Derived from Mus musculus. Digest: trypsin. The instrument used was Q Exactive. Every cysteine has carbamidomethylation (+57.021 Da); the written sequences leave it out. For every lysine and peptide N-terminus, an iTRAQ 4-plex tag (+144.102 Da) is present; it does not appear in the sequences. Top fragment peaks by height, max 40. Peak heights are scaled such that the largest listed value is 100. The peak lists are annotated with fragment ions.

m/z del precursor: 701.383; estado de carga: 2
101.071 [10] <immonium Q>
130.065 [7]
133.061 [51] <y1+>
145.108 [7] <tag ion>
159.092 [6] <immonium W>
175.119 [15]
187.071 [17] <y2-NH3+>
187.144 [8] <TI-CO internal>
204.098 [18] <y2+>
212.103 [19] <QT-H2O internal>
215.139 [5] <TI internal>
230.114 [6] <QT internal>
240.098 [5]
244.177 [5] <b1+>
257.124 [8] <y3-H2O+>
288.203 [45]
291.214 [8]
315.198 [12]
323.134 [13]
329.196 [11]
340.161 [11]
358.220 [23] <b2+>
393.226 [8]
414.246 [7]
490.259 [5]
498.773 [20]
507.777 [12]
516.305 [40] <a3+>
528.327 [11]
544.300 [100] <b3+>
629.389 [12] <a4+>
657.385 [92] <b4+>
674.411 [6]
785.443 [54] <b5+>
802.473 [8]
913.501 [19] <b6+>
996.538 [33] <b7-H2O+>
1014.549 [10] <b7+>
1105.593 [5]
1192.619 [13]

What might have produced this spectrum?
#1 VNWIQQTIAAN (confidence 99%)

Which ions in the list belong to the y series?
y1 and y2.